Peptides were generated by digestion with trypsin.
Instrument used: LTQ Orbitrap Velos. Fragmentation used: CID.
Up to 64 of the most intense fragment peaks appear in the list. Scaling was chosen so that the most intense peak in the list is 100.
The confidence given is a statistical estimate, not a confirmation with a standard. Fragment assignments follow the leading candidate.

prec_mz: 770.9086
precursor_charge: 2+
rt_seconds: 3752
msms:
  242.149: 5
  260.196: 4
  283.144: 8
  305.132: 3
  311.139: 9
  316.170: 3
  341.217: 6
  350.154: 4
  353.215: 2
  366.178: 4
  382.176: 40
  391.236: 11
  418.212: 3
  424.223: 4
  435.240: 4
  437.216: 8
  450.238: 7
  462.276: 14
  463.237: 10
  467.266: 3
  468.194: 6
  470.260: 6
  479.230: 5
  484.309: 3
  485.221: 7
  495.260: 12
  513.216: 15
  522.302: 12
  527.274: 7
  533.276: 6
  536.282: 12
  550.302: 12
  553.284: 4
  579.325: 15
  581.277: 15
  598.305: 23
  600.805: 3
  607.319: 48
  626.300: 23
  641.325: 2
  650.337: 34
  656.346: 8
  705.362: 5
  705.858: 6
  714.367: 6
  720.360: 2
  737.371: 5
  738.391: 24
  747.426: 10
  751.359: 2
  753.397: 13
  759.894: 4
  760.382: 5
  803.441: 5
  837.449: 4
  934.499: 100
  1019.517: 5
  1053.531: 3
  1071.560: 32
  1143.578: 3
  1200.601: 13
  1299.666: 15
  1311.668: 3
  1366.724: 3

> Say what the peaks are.
| m/z | ion |
|---|---|
| 522.302 | y(4) |
| 837.449 | y(7) |
| 934.499 | y(8) |
| 1071.560 | y(9) |
| 536.282 | y(9)^2 |
| 1200.601 | y(10) |
| 600.805 | y(10)^2 |
| 1299.666 | y(11) |
| 650.337 | y(11)^2 |
| 714.367 | y(12)^2 |
| 242.149 | b(2) |
| 341.217 | b(3) |
| 470.260 | b(4) |
| 607.319 | b(5) |
| 803.441 | b(7) |
| 1019.517 | b(9) |
| 720.360 | y(6)-18 |
| 527.274 | y(9)-18^2 |
| 705.362 | y(12)-18^2 |
| 705.858 | y(12)-17^2 |
| 579.325 | a(5) |
| 366.178 | int(VEH) |

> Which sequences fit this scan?
1) IQVEHPVSESIFR, 99%

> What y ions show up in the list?
y4, y7, y8, y9, y10, y11 and y12.

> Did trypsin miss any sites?
No.